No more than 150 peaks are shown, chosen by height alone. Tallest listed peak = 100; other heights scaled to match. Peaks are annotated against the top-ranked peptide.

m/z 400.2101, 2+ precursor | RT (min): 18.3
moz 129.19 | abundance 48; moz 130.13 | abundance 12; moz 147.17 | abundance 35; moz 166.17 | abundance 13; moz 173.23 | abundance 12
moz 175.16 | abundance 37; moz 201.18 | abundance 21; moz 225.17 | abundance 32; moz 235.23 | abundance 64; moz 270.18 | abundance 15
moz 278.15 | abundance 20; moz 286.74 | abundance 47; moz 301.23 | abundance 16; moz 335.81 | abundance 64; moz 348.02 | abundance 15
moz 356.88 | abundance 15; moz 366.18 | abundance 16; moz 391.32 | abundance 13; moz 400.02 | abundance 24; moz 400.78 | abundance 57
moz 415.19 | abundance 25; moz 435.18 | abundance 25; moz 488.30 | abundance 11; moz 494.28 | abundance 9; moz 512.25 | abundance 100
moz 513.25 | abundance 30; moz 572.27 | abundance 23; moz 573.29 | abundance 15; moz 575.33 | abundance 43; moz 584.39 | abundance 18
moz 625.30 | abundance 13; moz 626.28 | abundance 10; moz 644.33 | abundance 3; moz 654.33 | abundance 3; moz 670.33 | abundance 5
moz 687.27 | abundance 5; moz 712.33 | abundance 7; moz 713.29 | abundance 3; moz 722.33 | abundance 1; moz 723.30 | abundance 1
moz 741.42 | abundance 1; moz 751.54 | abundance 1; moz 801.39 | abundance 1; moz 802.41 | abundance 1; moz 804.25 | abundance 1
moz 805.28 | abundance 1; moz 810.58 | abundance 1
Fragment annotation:
* 147.17 = y1
* 278.15 = y2
* 415.19 = y3
* 512.25 = y4
* 625.30 = y5
* 712.33 = y6
* 356.88 = y6^2
* 175.16 = b2
* 129.19 = y1-H2O
* 270.18 = b3-H2O
* 494.28 = a5 or y4-H2O
* 391.32 = parent-H2O^2
* 513.25 = y4+i
* 713.29 = y6+i
Possible sequences:
  SSIPHMK (very strong)
PTMs: none; Precursor mass error: -0.2 ppm; Bonds covered: 6 of 6; Protein: NHS-like protein 2 (Nhsl2, B1AXH1); Location: 907-913; Species: Mus musculus; Neutral mass: 798.406 Da

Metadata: Species of origin: Mus musculus. Enzymatic digestion was performed using trypsin. Mass spectrometer: Orbitrap Fusion. Fragmentation method: HCD. Fragments were measured at unit resolution, so match them within 0.5 m/z.